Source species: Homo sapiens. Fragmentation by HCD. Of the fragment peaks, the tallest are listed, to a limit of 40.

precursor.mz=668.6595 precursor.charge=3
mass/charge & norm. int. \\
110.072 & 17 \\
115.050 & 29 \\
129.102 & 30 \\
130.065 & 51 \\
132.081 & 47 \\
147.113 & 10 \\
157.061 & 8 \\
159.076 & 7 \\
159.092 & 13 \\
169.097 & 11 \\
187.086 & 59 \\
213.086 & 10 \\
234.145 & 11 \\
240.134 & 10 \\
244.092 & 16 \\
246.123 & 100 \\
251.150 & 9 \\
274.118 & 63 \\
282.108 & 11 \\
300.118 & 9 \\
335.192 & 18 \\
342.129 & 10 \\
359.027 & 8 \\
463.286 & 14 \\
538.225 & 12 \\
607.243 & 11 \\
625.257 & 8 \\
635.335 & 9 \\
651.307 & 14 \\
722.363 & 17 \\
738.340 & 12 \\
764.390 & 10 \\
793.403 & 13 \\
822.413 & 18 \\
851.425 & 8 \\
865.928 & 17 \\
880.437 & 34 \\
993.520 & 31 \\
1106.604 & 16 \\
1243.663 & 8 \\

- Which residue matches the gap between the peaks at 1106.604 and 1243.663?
  A residue mass of 137.059, that of histidine (H), matches the observed gap of 137.059.

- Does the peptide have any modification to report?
  The answer is no.

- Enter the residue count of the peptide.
  It contains 19 residues.

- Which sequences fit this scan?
  SWSPDSTHLLSASGDKTSK
Assignment confidence: 99%
Other possibilities: nothing close

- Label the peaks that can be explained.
  110.072: immonium H
129.102: y1-18
147.113: y1
159.076: SA internal
213.086: PD internal
234.145: y2
246.123: a2
251.150: HL internal
274.118: b2
282.108: SPD-18 internal
300.118: SPD internal
335.192: y3
463.286: y4
538.225: PDSTH internal
635.335: y6
651.307: PDSTHL internal
722.363: y7
793.403: y8
822.413: y16(2+)
865.928: y17(2+)
880.437: y9
993.520: y10
1106.604: y11
1243.663: y12

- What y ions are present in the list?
  y1, y2, y3, y4, y6, y7, y8, y9, y10, y11, y12, y16 and y17.